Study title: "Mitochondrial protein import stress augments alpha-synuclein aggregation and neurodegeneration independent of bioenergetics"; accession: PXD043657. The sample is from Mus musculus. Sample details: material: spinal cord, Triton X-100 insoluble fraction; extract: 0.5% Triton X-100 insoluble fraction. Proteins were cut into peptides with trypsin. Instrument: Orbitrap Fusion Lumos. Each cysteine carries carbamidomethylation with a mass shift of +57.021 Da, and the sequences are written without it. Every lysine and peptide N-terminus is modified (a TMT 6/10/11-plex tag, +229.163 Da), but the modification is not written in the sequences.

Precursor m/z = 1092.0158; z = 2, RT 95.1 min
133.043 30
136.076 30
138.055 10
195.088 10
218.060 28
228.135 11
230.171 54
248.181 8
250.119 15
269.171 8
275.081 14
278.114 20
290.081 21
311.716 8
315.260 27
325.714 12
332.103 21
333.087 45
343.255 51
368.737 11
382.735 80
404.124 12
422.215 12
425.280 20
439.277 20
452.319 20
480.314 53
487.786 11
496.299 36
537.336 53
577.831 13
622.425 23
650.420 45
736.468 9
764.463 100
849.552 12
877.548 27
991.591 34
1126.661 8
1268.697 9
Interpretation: LHGLNINYNCEICGNY (0.99)
Elemental formula: C91[13C]4H144N25[15N]O29S2
Calculated monoisotopic mass: 2182.0138 Da
Mass error: +1.5 ppm
Matched intensity: 72%
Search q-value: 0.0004
Taxon: Mus musculus
Specificity: one end was not made by the enzyme
Stretches of unproven order: C10-Y16
Fragment assignments:
133.04	imm(C(cam))
136.08	imm(Y)
195.09	int. HG
218.06	int. CG
228.14	int. LN
230.17	cleaved tag
275.08	int. NC
278.11	y2-H2O+
290.08	int. CE
315.26	a1+
332.10	int. CGN
343.26	b1+
404.12	int. NCE
422.22	int. HGLN
452.32	a2+
480.31	b2+
537.34	b3+
577.83	b8++
622.43	a4+
650.42	b4+
736.47	a5+
764.46	b5+
849.55	a6+
877.55	b6+
991.59	b7+
1268.70	b9+